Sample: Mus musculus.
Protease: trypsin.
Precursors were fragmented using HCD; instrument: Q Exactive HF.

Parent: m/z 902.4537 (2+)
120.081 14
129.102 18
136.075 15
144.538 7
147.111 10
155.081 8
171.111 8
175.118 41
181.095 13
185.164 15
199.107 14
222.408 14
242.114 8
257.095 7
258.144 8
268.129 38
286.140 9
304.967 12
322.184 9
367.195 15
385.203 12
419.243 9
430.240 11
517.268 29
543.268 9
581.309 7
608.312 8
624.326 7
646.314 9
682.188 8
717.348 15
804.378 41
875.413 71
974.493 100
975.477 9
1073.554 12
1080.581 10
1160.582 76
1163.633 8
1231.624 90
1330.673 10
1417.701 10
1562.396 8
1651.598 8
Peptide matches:
1. STPTSVASVVASAESPASR (very strong, 99%)
Chemical formula: C74H126N22O30 | Theoretical neutral mass: 1802.9010 Da | Matched intensity: 70% | From protein: Transcriptional repressor p66 alpha (Gatad2a, Q8CHY6) | Protein positions: 321-339 | Observed mass: 1802.893 Da | Termini: one end was not made by the enzyme | Residues the ladder does not order: S1-P3, P16-S18
Fragment annotation: 171.111 is internal VA | 175.118 is y1 | 181.095 is internal TP-H2O | 199.107 is internal TP | 258.144 is a3 | 268.129 is b3-H2O | 286.140 is b3 | 430.240 is y4 | 517.268 is y5 | 646.314 is y6 | 717.348 is y7 | 804.378 is y8 | 875.413 is y9 | 974.493 is y10 | 1073.554 is y11 | 1160.582 is y12 | 1231.624 is y13 | 1330.673 is y14 | 1417.701 is y15